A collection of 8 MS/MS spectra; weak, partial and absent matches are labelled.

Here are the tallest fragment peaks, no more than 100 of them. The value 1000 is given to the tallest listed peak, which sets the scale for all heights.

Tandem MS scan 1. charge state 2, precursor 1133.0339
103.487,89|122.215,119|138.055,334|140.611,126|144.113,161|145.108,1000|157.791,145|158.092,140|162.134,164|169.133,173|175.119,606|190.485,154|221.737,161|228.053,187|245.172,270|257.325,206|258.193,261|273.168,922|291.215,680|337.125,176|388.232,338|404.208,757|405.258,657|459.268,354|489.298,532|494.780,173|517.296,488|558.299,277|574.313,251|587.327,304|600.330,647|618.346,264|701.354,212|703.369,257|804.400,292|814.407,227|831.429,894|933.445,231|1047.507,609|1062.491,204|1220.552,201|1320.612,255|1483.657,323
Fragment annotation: 175.119 [y1] | 703.369 [y6] | 831.429 [y7] | 1047.507 [y9] | 1320.612 [y12] | 1483.657 [y13] | 273.168 [b1] | 404.208 [b2] | 517.296 [b3] | 618.346 [b4] | 158.092 [y1-NH3] | 814.407 [y7-NH3] | 600.330 [b4-H2O] | 245.172 [a1] | 489.298 [a3] | 145.108 [tag ion]
Top candidate: [+144.1021]-QMLTYYSADTDQGQELTR isolated at M+1
Match confidence: 99%
Modified residues: an iTRAQ 4-plex tag on the N-terminus | Elemental formula: C93[13C]3H150N25[15N]O35S | Species: Mus musculus | Neutral mass: 2264.053 Da (M+1 peak)

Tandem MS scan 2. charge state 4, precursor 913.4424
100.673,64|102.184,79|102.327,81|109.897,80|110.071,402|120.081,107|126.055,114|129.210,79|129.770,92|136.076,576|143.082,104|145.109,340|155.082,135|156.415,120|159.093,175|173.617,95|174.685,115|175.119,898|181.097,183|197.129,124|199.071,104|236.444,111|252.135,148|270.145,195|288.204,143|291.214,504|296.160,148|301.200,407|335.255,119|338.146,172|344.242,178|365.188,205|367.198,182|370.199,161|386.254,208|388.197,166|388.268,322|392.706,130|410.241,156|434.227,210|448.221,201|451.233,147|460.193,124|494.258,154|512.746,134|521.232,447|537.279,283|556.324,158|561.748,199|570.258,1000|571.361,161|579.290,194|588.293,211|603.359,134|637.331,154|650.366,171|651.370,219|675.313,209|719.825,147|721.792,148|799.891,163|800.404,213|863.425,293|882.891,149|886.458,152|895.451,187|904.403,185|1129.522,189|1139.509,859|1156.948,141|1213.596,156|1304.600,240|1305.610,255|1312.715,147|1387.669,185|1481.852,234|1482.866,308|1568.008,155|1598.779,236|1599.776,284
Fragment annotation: 175.119 [y1] | 863.425 [y7] | 1129.522 [y9] | 1598.779 [y14] | 799.891 [y14²⁺] | 448.221 [b6²⁺] | 512.746 [b7²⁺] | 1139.509 [b8] | 570.258 [b8²⁺] | 460.193 [y4-NH3] | 561.748 [b8-NH3²⁺] | 252.135 [int(PTA-H2O)] | 270.145 [int(PTA)] | 296.160 [int(PPT)] | 338.146 [int(AHE)] | 367.198 [int(PPTA)] | 110.071 [H immonium] | 136.076 [Y immonium] | 159.093 [W immonium] | 145.109 [tag ion] | 1599.776 [y14+i]
Top candidate: [+144.1021]-RSESYQEDIYPPTAAAQPSLTAHEWLSGMNR isolated at M+1
Match confidence: 60%
Neutral mass: 3649.740 Da (M+1 peak)

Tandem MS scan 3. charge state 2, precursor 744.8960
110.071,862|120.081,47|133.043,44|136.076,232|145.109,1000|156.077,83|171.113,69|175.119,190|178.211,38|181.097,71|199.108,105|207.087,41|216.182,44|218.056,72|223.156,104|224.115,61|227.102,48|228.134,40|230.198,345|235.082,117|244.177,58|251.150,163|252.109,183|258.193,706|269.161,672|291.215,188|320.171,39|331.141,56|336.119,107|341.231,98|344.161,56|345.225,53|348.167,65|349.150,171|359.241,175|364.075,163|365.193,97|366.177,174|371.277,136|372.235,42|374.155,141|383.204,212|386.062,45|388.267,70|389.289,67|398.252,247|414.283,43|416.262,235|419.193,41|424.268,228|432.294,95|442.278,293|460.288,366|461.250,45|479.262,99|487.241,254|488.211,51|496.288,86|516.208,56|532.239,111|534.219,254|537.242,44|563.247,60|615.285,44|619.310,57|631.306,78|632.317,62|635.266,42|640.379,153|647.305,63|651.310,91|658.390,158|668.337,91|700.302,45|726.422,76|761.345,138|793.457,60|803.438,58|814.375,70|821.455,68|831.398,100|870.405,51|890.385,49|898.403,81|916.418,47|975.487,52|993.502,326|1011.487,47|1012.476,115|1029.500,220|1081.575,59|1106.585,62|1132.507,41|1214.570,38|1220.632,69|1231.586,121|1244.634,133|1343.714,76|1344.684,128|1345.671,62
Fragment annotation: 269.161 [y2] | 383.204 [y3] | 496.288 [y4] | 668.337 [y6] | 831.398 [y7] | 1029.500 [y9] | 1231.586 [y11] | 258.193 [b1] | 359.241 [b2] | 460.288 [b3] | 658.390 [b5] | 821.455 [b6] | 993.502 [b8] | 1106.585 [b9] | 1220.632 [b10] | 251.150 [y2-H2O] | 365.193 [y3-H2O] | 366.177 [y3-NH3] | 479.262 [y4-NH3] | 651.310 [y6-NH3] | 814.375 [y7-NH3] | 1011.487 [y9-H2O] | 1012.476 [y9-NH3] | 1214.570 [y11-NH3] | 341.231 [b2-H2O] | 442.278 [b3-H2O] | 640.379 [b5-H2O] | 803.438 [b6-H2O] | 975.487 [b8-H2O] | 230.198 [a1] | 432.294 [a3] | 793.457 [a6] | 171.113 [int(TP-CO)] | 181.097 [int(TP-H2O)] | 199.108 [int(TP)] | 224.115 [int(NH-CO)] | 228.134 [int(LN)] | 252.109 [int(NH)] | 336.119 [int(YGD)] | 419.193 [int(PTYG)] | 534.219 [int(PTYGD)] | 647.305 [int(PTYGDL)] | 110.071 [H immonium] | 136.076 [Y immonium] | 145.109 [tag ion]
Top candidate: [+144.1021]-LTTPTYGDLNHL
Match confidence: 99%
Modified residues: an iTRAQ 4-plex tag on the N-terminus | Elemental formula: C64[13C]3H105N16[15N]O21 | Error: +2.2 ppm | Neutral mass: 1487.777 Da

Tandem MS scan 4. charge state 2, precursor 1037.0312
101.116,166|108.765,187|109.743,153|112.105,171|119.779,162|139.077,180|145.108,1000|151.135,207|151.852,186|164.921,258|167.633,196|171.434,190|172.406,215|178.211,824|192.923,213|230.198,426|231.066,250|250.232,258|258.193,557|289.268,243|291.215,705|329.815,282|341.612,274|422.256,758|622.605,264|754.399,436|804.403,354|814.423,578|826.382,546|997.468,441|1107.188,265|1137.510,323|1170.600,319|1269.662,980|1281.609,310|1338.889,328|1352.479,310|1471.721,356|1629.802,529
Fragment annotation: 291.215 [y1] | 422.256 [y2] | 814.423 [y5] | 1170.600 [y8] | 1269.662 [y9] | 1471.721 [y11] | 1629.802 [y13] | 258.193 [b1] | 804.403 [b6] | 230.198 [a1] | 145.108 [tag ion]
Top candidate: [+144.1021]-LWGTSDVVQEIQEMK[+144.1021] + a sodium ion in place of a proton (+21.982 Da) (site open)
Match confidence: 90%
Species: Mus musculus | Neutral mass: 2072.048 Da

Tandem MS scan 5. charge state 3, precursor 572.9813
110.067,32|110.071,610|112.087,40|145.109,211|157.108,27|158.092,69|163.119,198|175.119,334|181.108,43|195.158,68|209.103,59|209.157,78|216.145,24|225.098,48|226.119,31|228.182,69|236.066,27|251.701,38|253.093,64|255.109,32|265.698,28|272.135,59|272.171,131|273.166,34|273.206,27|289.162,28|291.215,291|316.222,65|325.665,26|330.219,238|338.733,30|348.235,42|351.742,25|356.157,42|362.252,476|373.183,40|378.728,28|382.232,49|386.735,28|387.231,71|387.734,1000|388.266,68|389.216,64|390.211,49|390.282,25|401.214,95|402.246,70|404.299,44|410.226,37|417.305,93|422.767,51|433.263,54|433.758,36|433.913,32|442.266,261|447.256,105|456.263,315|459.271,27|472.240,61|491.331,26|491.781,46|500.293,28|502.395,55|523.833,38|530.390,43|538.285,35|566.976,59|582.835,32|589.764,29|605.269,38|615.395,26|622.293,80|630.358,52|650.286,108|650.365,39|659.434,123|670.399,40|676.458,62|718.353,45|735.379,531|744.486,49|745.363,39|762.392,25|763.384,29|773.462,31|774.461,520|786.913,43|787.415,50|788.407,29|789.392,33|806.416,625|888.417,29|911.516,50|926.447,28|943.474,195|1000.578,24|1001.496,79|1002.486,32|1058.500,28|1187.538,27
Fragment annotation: 175.119 [y1] | 289.162 [y2] | 390.211 [y3] | 622.293 [y5] | 735.379 [y6] | 806.416 [y7] | 943.474 [y8] | 472.240 [y8²⁺] | 1058.500 [y9] | 1187.538 [y10] | 417.305 [b1] | 209.157 [b1²⁺] | 530.390 [b2] | 265.698 [b2²⁺] | 659.434 [b3] | 330.219 [b3²⁺] | 774.461 [b4] | 387.734 [b4²⁺] | 911.516 [b5] | 456.263 [b5²⁺] | 491.781 [b6²⁺] | 582.835 [b8²⁺] | 157.108 [y1-H2O] | 158.092 [y1-NH3] | 272.135 [y2-NH3] | 373.183 [y3-NH3] | 605.269 [y5-NH3] | 718.353 [y6-NH3] | 788.407 [y7-H2O] | 789.392 [y7-NH3] | 926.447 [y8-NH3] | 378.728 [b4-H2O²⁺] | 447.256 [b5-H2O²⁺] | 502.395 [a2] | 566.976 [precursor-H2O³⁺] | 181.108 [int(HA-CO)] | 209.103 [int(HA)] | 225.098 [int(DH-CO)] | 253.093 [int(DH)] | 110.071 [H immonium] | 112.087 [R-NH3 immonium] | 145.109 [tag ion]
Top candidate: [+144.1021]-K[+144.1021]IEDHAIS[-18.0106]YTNR
Match confidence: 90%
Modified residues: an iTRAQ 4-plex tag on the N-terminus, an iTRAQ 4-plex tag on K1 and dehydration on S8 | Elemental formula: C70[13C]6H121N21[15N]2O22 | Error: +1.3 ppm | Species: Mus musculus | Neutral mass: 1715.922 Da

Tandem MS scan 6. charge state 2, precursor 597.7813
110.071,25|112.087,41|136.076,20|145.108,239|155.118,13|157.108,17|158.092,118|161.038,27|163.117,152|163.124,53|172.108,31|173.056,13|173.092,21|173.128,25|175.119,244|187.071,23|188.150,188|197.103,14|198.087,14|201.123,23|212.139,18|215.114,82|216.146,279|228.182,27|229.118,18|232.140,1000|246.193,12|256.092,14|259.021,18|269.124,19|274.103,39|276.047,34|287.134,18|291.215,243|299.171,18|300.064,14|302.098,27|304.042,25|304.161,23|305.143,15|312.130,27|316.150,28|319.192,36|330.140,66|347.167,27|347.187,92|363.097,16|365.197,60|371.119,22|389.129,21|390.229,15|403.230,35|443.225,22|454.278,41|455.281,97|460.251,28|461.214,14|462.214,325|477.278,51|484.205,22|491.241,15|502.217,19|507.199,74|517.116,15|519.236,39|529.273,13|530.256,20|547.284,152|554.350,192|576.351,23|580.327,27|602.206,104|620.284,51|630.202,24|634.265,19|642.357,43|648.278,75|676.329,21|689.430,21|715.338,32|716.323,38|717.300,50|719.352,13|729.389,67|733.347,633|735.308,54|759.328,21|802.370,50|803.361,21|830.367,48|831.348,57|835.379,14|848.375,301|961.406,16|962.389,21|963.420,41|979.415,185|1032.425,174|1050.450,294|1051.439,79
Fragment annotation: 175.119 [y1] | 232.140 [y2] | 347.167 [y3] | 460.251 [y4] | 547.284 [y5] | 676.329 [y6] | 733.347 [y7] | 848.375 [y8] | 979.415 [y9] | 216.146 [b1] | 347.187 [b2] | 462.214 [b3] | 519.236 [b4] | 648.278 [b5] | 735.308 [b6] | 963.420 [b8] | 157.108 [y1-H2O] | 158.092 [y1-NH3] | 215.114 [y2-NH3] | 330.140 [y3-NH3] | 443.225 [y4-NH3] | 529.273 [y5-H2O] | 530.256 [y5-NH3] | 715.338 [y7-H2O] | 716.323 [y7-NH3] | 831.348 [y8-NH3] | 961.406 [y9-H2O] | 962.389 [y9-NH3] | 717.300 [b6-H2O] | 188.150 [a1] | 319.192 [a2] | 491.241 [a4] | 620.284 [a5] | 173.056 [int(N[+0.9840]G)] | 173.128 [int(SL-CO)] | 187.071 [int(GE)] | 201.123 [int(SL)] | 229.118 [int(LD)] | 256.092 [int(GES-H2O)] | 274.103 [int(GES)] | 302.098 [int(N[+0.9840]GE)] | 316.150 [int(SLD)] | 389.129 [int(N[+0.9840]GES)] | 112.087 [R-NH3 immonium] | 145.108 [tag ion]
Top candidate: [+144.1021]-AMN[+0.9840]GESLDGR
Match confidence: 99%
Modified residues: an iTRAQ 4-plex tag on the N-terminus and deamidation on N3 | Elemental formula: C44[13C]3H79N14[15N]O19S | Error: +1.0 ppm | Species: Mus musculus | Neutral mass: 1193.548 Da

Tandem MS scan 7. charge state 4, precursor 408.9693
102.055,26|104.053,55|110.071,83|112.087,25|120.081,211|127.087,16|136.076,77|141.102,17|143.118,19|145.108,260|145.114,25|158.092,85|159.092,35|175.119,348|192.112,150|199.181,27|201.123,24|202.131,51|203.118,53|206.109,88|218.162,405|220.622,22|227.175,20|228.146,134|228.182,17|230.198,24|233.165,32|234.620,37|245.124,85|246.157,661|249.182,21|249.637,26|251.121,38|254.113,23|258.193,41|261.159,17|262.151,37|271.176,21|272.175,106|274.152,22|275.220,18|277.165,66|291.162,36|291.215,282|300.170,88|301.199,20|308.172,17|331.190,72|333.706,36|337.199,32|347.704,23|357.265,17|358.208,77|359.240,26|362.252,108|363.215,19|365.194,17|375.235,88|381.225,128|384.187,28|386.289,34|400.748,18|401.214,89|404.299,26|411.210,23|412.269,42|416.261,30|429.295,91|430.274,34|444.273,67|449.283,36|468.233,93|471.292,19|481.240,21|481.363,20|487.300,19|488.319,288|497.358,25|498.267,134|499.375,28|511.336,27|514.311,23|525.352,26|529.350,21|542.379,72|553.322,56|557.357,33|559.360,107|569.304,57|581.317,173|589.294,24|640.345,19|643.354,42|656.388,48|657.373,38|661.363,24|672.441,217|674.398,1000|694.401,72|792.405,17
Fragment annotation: 291.215 [y1] | 362.252 [y2] | 449.283 [y3] | 661.363 [y5] | 792.405 [y6] | 274.152 [b1] | 411.210 [b2] | 206.109 [b2²⁺] | 468.233 [b3] | 234.620 [b3²⁺] | 581.317 [b4] | 291.162 [b4²⁺] | 694.401 [b5] | 347.704 [b5²⁺] | 514.311 [y4-H2O] | 643.354 [y5-H2O] | 246.157 [a1] | 553.322 [a4] | 308.172 [int(HGL)] | 102.055 [E immonium] | 104.053 [M immonium] | 110.071 [H immonium] | 120.081 [F immonium] | 145.108 [tag ion]
Top candidate: [+144.1021]-EHGLIFMET[-18.0106]SAK[+144.1021]
Match confidence: 80%
Other possibilities: [+144.1021]-EHGLIFMETS[-18.0106]AK[+144.1021] (5%)
Neutral mass: 1631.848 Da

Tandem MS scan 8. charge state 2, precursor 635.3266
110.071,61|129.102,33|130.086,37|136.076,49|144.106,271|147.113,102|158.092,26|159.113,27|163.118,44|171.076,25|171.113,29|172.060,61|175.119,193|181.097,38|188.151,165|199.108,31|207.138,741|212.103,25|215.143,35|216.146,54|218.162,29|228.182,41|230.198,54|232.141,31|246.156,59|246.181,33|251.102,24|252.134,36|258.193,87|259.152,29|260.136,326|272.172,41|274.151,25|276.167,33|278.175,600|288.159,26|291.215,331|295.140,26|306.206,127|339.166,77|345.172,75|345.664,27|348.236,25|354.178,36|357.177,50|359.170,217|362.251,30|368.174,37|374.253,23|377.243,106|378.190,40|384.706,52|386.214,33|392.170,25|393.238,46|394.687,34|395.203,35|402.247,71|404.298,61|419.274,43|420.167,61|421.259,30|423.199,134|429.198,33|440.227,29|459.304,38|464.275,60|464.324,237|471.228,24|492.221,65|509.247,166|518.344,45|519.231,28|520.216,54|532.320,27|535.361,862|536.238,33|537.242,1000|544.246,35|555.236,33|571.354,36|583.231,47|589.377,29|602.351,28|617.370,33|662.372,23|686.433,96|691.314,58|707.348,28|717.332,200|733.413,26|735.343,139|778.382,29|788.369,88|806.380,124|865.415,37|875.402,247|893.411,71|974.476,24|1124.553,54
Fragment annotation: 291.215 [y1] | 419.274 [y2] | 518.344 [y3] | 589.377 [y4] | 686.433 [y5] | 260.136 [b1] | 420.167 [b2] | 583.231 [b3] | 402.247 [y2-NH3] | 232.141 [a1] | 392.170 [a2] | 555.236 [a3] | 136.076 [Y immonium]
Top candidate: [+144.1021]-DC[+57.0215]YPAVQK[+144.1021] isolated at M+1
Match confidence: 85%
Modified residues: an iTRAQ 4-plex tag on the N-terminus, carbamidomethylation on C2 and an iTRAQ 4-plex tag on K8 | Elemental formula: C50[13C]6H89N13[15N]2O16S | Species: Mus musculus | Neutral mass: 1268.639 Da (M+1 peak)

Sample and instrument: Biological source: Mus musculus. The sample: material: sperm; itraq mix: Cmtm4 knockout and wild type. Protease used: trypsin. Spectrometer: Q Exactive.